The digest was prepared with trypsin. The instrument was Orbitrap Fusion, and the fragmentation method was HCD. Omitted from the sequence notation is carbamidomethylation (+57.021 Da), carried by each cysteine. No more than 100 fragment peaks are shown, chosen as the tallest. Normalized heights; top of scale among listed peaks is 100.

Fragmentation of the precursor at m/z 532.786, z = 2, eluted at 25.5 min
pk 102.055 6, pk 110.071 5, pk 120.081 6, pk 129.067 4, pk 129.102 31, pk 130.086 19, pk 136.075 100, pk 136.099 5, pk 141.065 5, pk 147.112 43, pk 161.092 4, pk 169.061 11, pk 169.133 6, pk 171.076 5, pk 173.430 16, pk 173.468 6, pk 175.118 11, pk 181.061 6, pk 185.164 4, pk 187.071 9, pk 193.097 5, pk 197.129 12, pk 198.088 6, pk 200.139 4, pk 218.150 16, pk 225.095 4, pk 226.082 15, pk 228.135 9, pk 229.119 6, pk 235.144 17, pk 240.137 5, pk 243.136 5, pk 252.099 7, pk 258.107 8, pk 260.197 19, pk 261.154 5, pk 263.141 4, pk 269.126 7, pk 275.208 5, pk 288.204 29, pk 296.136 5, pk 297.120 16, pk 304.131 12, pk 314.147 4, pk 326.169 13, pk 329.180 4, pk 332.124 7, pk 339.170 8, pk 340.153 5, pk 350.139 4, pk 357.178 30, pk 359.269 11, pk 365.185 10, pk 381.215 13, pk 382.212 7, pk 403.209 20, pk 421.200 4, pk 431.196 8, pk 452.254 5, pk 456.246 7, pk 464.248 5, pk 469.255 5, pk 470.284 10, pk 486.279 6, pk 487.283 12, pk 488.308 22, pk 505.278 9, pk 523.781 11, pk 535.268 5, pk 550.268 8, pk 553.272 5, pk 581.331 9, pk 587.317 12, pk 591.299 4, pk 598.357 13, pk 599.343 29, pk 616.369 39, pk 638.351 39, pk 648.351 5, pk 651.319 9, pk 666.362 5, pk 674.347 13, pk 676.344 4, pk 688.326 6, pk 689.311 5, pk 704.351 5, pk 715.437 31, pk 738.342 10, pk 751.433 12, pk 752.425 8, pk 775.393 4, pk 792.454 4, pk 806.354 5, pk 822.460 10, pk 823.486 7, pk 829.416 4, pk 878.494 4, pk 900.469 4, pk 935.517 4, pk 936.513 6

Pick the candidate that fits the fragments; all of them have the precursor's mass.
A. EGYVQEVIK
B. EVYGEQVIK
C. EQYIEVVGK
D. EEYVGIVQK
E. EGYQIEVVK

EGYVQEVIK, listed as A. Compare the matched b and y ions: 10 for A, 6 for B, 3 for C, 2 for D and 6 for E.

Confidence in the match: firm
Fragment matches:
102.055: a1
129.102: y1-H2O
130.086: y1-NH3
136.075: imm(Y)
147.112: y1
169.061: b2-H2O
187.071: b2
260.197: y2
332.124: b3-H2O
350.139: b3
357.178: int(VQE)
359.269: y3
431.196: b4-H2O
456.246: int(VQEV)
488.308: y4
523.781: precursor-H2O 2+
598.357: y5-H2O
599.343: y5-NH3
616.369: y5
715.437: y6
878.494: y7
935.517: y8